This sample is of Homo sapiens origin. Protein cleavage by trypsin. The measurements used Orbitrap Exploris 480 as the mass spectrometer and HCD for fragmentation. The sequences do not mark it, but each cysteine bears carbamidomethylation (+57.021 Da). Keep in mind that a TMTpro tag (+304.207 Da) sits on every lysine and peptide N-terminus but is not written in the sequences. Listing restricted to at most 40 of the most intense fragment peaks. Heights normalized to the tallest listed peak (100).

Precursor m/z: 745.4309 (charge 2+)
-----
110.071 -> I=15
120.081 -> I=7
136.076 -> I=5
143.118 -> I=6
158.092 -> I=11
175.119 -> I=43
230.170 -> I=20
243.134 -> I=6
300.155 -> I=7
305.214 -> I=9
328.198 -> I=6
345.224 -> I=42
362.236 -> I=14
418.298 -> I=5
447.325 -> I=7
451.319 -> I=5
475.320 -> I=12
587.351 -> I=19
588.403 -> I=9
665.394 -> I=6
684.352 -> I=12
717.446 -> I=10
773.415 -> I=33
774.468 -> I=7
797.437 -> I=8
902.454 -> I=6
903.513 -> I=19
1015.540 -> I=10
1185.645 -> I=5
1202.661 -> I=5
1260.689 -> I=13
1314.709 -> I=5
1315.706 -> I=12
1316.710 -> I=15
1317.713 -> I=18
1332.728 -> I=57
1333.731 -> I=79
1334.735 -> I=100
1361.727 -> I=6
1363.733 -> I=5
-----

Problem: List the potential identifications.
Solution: GILEGELEGIR, firm

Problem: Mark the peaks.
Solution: 175.119: y1 | 345.224: y3 | 587.351: y5 | 773.415: y7 | 902.454: y8 | 1015.540: y9 | 362.236: b1 | 475.320: b2 | 588.403: b3 | 717.446: b4 | 774.468: b5 | 903.513: b6 | 1202.661: b9 | 158.092: y1-NH3 | 328.198: y3-NH3 | 447.325: a2 | 300.155: internal-LEG | 305.214: tag ion

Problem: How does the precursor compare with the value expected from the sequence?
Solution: By calculation the m/z is 745.4309, which means an error of 0.0 ppm.